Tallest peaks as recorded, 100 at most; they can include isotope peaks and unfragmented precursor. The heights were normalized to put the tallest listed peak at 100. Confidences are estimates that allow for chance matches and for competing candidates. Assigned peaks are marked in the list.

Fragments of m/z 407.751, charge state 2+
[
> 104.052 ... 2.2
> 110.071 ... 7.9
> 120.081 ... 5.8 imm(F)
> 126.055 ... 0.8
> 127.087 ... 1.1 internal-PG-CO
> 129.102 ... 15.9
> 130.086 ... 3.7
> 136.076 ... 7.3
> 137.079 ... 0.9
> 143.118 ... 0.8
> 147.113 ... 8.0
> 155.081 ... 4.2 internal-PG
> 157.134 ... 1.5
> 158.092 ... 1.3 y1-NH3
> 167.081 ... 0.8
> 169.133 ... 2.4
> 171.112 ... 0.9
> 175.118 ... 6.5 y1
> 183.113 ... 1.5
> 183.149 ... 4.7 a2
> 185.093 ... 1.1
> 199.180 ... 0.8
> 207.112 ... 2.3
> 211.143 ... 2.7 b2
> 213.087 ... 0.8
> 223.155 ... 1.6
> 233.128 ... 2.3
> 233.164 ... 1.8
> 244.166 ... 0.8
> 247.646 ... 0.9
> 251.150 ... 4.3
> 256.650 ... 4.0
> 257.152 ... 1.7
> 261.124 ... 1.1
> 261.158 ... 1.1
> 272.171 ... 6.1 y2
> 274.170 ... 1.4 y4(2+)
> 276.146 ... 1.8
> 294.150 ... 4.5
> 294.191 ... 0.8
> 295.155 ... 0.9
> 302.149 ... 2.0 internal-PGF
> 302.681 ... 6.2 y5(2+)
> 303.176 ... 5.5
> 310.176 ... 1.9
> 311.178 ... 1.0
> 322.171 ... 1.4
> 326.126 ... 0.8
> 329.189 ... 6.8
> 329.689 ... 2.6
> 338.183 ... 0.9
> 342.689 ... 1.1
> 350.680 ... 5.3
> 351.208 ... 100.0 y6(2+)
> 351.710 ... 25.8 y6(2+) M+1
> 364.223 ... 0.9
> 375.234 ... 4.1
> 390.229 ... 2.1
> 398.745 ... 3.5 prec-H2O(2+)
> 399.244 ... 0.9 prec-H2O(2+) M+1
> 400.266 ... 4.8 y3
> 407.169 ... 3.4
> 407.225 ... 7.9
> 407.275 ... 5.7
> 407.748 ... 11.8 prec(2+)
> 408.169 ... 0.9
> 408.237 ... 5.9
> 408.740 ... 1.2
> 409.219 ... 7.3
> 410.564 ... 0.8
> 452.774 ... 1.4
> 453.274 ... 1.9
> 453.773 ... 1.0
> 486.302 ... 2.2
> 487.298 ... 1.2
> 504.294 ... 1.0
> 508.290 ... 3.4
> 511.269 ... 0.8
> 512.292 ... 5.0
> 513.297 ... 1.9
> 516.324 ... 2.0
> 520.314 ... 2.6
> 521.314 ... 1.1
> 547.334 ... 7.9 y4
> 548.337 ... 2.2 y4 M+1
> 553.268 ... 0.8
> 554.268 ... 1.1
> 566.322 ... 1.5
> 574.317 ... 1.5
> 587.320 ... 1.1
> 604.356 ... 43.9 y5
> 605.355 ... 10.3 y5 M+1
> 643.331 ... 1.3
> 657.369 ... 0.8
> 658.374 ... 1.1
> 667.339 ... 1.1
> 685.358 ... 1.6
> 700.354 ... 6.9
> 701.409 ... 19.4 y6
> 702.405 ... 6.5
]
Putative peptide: LPGFKPR
Match confidence: high, 99%
PTMs: none
Chemical formula: C39H63N11O8
Matched intensity: 57%
Bond coverage: 6 of 6
From protein: 4-alpha-glucanotransferase (Amuc_1621, B2ULZ7)
Protein positions: 345-351
Protein's organism: Akkermansia muciniphila
Apparently also in the isolation window: GVHLPYK, charge 2, m/z 407.24; its peaks: 147.113 -> y1, 310.176 -> y2, 407.225 -> y3, 504.294 -> b5, 520.314 -> y4, 657.369 -> y5

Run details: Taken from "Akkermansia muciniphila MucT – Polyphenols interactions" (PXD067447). The sample derives from Akkermansia muciniphila ATCC BAA-835. Experimental condition: strain: MucT (ATCC BAA-835); material: cells; medium: basal medium; treatment: vehicle control; time: 21 h. Proteolysis: trypsin. Tandem mass spectra were obtained on Orbitrap Exploris 480 by means of HCD fragmentation.